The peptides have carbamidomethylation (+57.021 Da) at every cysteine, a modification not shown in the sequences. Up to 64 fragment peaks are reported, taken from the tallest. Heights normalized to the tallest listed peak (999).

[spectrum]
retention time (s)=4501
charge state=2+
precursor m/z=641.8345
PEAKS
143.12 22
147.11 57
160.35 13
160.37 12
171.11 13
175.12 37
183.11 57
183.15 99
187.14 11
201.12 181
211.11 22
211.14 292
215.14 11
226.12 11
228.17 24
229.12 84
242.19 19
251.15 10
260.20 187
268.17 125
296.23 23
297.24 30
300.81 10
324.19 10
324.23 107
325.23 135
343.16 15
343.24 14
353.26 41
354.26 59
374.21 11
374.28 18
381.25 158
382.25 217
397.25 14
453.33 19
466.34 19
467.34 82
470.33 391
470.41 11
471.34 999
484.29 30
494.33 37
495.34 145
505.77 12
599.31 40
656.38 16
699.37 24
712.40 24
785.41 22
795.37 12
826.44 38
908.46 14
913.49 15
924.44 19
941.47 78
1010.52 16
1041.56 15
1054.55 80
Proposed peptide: EVLDNLDSHLK - 99%
Modifications: none; Elemental formula: C55H91N15O20; Precursor error: -1.6 ppm; Protein match: L-gulonolactone oxidase (Gulo, P10867); Position in protein: 201-211; Measured neutral mass: 1281.654 Da
Peak assignments: 147.11 = y_1+; 260.20 = y_2+; 397.25 = y_3+; 484.29 = y_4+; 599.31 = y_5+; 712.40 = y_6+; 826.44 = y_7+; 941.47 = y_8+; 1054.55 = y_9+; 229.12 = b_2+; 242.19 = y_2-H2O+; 924.44 = y_8-NH3+; 211.11 = b_2-H2O+; 324.19 = b_3-H2O+; 201.12 = a_2+; 343.16 = internal LDN

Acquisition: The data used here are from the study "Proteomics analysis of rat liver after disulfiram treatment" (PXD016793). The sample material stems from Rattus norvegicus. The sample: strain: Sprague-Dawley; material: liver; treatment: disulfiram; dose: 100 mg/kg body weight; medium: standard diet; time: 12 weeks. Proteolysis was carried out with trypsin. How were the spectra acquired? On Q Exactive, using HCD.